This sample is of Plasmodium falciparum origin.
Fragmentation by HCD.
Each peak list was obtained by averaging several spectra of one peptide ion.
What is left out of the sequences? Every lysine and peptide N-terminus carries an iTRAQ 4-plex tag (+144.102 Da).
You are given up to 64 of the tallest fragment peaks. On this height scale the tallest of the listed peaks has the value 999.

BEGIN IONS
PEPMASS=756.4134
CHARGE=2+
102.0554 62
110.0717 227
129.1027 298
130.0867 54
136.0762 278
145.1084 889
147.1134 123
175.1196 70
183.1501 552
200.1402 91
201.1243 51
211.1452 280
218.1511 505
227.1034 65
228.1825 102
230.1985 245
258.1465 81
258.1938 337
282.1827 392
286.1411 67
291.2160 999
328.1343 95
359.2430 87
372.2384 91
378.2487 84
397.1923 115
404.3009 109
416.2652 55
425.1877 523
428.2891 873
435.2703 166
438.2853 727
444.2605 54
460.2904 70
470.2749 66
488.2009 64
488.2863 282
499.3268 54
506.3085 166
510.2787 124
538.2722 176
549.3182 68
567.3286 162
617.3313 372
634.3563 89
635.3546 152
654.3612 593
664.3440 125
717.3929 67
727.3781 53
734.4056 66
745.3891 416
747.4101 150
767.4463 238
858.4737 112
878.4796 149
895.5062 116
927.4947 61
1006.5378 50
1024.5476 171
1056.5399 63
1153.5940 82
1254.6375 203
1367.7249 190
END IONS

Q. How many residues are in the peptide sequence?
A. The peptide has 10 residues.

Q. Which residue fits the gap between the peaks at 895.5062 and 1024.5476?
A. Gap: 129.0414 | Match: glutamate (E) | Residue mass: 129.0426

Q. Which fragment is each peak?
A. y1 291.2160; tag ion 145.1084; y2 438.2853; y4 654.3612; b5 745.3891; b4 617.3313; b1 258.1938; b3 488.2863; a1 230.1985; y5 767.4463; y9 1254.6375; y7 1024.5476; y3 567.3286; p-H2O²⁺ 747.4101; y6-NH3 878.4796; y6 895.5062; b6 858.4737; b2 359.2430; y8 1153.5940; a3 460.2904; y3-H2O 549.3182; a5 717.3929; b3-H2O 470.2749; int TEEQ 488.2009; b8-H2O 1056.5399; Imm-E 102.0554; b7-H2O 927.4947; b5-H2O 727.3781; int IS 201.1243; y7-H2O 1006.5378

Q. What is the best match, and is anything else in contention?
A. LTEEQISEFK (very strong, 99%)

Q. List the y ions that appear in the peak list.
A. y1, y2, y3, y4, y5, y6, y7, y8 and y9.

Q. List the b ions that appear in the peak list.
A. b1, b2, b3, b4, b5 and b6.